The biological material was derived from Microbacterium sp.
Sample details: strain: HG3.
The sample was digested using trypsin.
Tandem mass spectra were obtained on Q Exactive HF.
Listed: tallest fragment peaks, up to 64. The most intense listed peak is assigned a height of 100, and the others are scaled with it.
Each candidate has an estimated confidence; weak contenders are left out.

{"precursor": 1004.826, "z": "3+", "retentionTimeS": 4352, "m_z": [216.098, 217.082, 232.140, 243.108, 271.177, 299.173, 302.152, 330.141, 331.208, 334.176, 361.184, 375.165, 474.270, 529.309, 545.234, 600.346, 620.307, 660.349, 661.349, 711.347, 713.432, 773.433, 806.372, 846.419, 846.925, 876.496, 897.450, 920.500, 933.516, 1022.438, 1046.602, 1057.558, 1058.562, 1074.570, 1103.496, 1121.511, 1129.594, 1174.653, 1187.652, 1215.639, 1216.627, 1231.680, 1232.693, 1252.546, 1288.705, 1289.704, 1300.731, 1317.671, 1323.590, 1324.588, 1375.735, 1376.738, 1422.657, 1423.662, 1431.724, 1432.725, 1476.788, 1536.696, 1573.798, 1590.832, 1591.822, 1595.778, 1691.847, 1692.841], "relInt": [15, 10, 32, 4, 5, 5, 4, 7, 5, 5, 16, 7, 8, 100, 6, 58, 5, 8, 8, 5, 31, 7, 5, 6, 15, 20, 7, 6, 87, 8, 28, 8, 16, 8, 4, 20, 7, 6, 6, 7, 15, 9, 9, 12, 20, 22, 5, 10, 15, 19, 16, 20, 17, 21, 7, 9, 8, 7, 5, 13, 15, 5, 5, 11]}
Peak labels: 232.140 is y2 | 331.208 is y3 | 529.309 is y5 | 600.346 is y6 | 713.432 is y7 | 876.496 is y8 | 933.516 is y9 | 1046.602 is y10 | 1174.653 is y11 | 1231.680 is y12 | 1288.705 is y13 | 1375.735 is y14 | 1476.788 is y15 | 1590.832 is y16 | 271.177 is b3 | 620.307 is b6 | 806.372 is b8 | 1022.438 is b10 | 1121.511 is b11 | 1252.546 is b12 | 1323.590 is b13 | 1422.657 is b14 | 1536.696 is b15 | 1573.798 is y16-NH3 | 1103.496 is b11-H2O | 216.098 is int. NT | 217.082 is int. DT | 243.108 is int. GGQ | 299.173 is int. GQI | 302.152 is int. VMA | 330.141 is int. SGGQ | 334.176 is int. IGY | 1232.693 is y12 isotope | 1289.704 is y13 isotope | 1324.588 is b13 isotope | 1376.738 is y14 isotope | 1423.662 is b14 isotope | 1591.822 is y16 isotope
Sequences that fit:
* AKAAYDDADTVMAVNTSGGQIGYLAPTVGR - 0.99
Mods: none
Elemental formula: C129H206N36O45S
Precursor neutral mass: 3011.456 Da
Order taken from the database: A1-A3, A4-D6, D7-A8, D9-T10, P26-T27, G29-R30